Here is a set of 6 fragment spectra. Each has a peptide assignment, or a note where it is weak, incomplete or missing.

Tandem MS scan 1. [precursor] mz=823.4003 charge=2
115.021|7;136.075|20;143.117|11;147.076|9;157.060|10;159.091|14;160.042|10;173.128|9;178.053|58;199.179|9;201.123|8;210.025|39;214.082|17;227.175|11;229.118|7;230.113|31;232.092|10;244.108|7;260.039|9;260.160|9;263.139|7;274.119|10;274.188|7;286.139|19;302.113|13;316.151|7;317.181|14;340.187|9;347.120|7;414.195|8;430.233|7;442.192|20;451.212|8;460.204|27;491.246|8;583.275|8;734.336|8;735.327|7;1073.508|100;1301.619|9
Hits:
- SSGIDIPEINEEQSK (confidence 0.90)
Modified residues: none
Matched intensity: 42%
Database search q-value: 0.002
Matched peaks:
147.076  a2
157.060  b2-H2O
214.082  b3-H2O
232.092  b3
286.139  int GID
340.187  int IPE
442.192  b5-H2O
460.204  b5
491.246  y4
583.275  int PEINE
734.336  y6
1073.508  y9
1301.619  y11

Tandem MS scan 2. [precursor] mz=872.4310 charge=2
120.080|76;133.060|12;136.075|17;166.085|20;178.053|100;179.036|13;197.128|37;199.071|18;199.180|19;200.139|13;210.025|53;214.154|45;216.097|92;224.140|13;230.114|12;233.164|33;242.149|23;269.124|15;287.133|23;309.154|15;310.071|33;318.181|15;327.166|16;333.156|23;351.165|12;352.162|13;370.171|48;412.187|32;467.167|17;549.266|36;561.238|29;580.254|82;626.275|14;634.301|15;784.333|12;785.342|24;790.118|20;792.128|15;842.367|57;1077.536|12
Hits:
- QLASEDISHITPTQGF (confidence 0.65)
Matched peaks:
120.080  imm F
166.085  y1
214.154  a2
224.140  b2-H2O
242.149  b2
269.124  int TQG-H2O
287.133  int TQG
309.154  int PTQ-H2O
327.166  int PTQ
333.156  y3-H2O
351.165  y3
549.266  y5
626.275  b6-H2O
1077.536  b10-NH3

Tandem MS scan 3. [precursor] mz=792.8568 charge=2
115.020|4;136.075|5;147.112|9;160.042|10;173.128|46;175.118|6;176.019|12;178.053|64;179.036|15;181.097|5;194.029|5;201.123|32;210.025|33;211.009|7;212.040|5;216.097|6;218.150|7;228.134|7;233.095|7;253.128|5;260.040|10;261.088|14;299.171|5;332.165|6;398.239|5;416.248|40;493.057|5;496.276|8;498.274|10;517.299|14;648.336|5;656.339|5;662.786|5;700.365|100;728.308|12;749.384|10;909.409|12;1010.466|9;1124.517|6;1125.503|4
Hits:
- SIMENTC[Carbamidomethyl]TMTPTAK (confidence 0.99)
Modified residues: carbamidomethylation on C7
Matched intensity: 35%
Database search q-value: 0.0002
Matched peaks:
147.112  y1
173.128  a2
201.123  b2
218.150  y2
332.165  b3
398.239  y4-H2O
416.248  y4
517.299  y5
648.336  y6
749.384  y7
909.409  y8
1010.466  y9
1124.517  y10

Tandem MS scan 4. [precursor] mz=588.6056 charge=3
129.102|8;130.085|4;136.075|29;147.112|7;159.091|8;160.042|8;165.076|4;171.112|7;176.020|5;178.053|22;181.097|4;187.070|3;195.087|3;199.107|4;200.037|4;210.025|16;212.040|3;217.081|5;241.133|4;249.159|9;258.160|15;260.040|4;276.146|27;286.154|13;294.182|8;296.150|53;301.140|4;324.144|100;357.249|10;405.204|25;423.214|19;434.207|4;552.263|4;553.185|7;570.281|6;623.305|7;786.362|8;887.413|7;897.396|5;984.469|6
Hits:
- IYTDTGEPTYAEEFK (confidence 0.99)
Modified residues: none
Matched intensity: 20%
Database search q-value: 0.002
Matched peaks:
129.102  y1-H2O
130.085  y1-NH3
136.075  imm Y
147.112  y1
249.159  a2
294.182  y2
552.263  y4
623.305  y5
786.362  y6
887.413  y7
984.469  y8

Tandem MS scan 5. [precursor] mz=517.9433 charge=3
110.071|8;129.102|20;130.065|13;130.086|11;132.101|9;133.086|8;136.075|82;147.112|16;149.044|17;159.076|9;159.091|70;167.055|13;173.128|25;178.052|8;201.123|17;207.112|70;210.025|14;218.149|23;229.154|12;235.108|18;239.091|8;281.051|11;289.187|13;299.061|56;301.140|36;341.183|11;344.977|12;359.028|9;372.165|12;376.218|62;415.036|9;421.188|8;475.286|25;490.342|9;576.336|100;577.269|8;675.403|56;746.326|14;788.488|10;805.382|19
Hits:
- AYWGQGTLVTVSAAK (confidence 0.99)
Modified residues: none
Matched intensity: 67%
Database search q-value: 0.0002
Matched peaks:
129.102  y1-H2O
130.086  y1-NH3
136.075  imm Y
147.112  y1
159.076  int GT
159.091  imm W
201.123  y2-NH3
207.112  a2
218.149  y2
235.108  b2
289.187  y3
372.165  int WGQ
376.218  y4
421.188  b3
475.286  y5
576.336  y6
675.403  y7
746.326  b7-H2O
788.488  y8

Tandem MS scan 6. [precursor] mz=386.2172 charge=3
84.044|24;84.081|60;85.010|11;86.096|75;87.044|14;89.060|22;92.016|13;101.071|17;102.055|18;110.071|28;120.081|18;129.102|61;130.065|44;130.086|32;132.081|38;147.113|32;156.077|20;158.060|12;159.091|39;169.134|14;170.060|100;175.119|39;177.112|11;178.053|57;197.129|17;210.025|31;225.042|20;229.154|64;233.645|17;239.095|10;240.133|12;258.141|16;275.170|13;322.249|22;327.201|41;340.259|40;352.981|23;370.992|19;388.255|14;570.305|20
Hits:
- WKPVEELQK (confidence 0.65)
Matched peaks:
84.044  imm E-H2O
84.081  imm K-NH3
86.096  imm L/I
101.071  imm Q
102.055  imm E
129.102  y1-H2O
130.086  y1-NH3
147.113  y1
159.091  imm W
258.141  y2-NH3
275.170  y2
388.255  y3

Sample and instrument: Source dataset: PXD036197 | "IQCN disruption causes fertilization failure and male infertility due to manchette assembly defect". Organism of origin: Mus musculus. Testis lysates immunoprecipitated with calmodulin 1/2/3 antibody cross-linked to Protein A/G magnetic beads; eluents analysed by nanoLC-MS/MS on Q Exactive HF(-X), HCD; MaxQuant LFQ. Protease: trypsin. The mass spectrometer was Q Exactive HF. Fragment peaks have been charge-reduced to 1+ wherever their charge could be determined.